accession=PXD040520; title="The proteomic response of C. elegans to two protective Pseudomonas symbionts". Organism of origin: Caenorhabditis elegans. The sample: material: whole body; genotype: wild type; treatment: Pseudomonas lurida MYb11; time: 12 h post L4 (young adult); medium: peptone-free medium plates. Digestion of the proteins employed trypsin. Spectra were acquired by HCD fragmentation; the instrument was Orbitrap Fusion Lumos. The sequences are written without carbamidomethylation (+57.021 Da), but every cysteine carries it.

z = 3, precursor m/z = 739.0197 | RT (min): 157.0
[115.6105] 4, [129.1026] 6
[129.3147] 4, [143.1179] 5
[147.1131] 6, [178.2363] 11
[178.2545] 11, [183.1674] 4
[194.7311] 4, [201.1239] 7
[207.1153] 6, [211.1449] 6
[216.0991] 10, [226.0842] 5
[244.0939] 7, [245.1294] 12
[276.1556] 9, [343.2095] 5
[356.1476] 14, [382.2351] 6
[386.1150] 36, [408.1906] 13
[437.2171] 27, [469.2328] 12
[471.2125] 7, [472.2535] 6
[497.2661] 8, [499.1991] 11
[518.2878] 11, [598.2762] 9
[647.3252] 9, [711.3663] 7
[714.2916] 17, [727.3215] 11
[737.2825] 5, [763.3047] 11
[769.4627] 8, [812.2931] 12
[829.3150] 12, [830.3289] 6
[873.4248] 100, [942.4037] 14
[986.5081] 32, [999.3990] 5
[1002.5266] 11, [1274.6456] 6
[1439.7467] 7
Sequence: (pyro)-QNCINTDLSSILPEELEEK
Chance of being right: 99%
Alternatives: none
Modifications: cyclisation to pyroglutamate on the N-terminus; Formula: C93H151N23O37S; Calculated mass: 2214.0362 Da; Error: +0.5 ppm; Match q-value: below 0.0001; Source protein: Nop domain-containing protein (nol-58, O45012); Species: Caenorhabditis elegans
What each peak is: 129.1026 [y1-H2O] | 147.1131 [y1] | 201.1239 [int(LS)] | 211.1449 [int(LP)] | 216.0991 [int(NT)] | 226.0842 [b2] | 276.1556 [y2] | 356.1476 [int(PEE)] | 386.1150 [b3] | 437.2171 [y7++] | 469.2328 [int(LPEE)] | 499.1991 [b4] | 518.2878 [y4] | 598.2762 [int(PEELE)] | 647.3252 [y5] | 714.2916 [b6] | 727.3215 [int(PEELEE)] | 812.2931 [b7-NH3] | 829.3150 [b7] | 873.4248 [y7] | 942.4037 [b8] | 986.5081 [y8]